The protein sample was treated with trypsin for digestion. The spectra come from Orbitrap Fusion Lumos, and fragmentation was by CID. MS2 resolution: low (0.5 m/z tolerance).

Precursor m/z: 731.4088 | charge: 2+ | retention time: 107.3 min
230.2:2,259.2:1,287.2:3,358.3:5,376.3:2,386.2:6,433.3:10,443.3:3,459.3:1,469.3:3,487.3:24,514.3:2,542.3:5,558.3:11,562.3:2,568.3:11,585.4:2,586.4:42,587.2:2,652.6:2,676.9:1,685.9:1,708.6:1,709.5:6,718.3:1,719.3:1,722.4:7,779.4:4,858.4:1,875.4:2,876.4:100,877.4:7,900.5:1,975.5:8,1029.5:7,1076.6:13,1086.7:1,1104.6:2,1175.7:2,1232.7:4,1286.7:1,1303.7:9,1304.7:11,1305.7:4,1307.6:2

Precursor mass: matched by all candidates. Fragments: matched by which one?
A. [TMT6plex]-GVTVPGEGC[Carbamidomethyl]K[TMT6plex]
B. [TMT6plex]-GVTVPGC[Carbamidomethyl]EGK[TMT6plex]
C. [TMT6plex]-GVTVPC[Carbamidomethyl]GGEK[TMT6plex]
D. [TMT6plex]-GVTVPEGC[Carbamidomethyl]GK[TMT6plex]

B. Tally of matched b and y ions: 12 for A, 16 for B, 13 for C and 13 for D.

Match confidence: 99%
Annotated peaks:
a1: 259.2
b1: 287.2
y1: 376.3
b2: 386.2
y2: 433.3
a3: 459.3
b3-H2O: 469.3
b3: 487.3
a4: 558.3
y3: 562.3
b4-H2O: 568.3
b4: 586.4
b4 M+1: 587.2
y5: 779.4
y6-H2O: 858.4
y6: 876.4
y6 M+1: 877.4
b7: 900.5
y7: 975.5
b8: 1029.5
y8: 1076.6
y9: 1175.7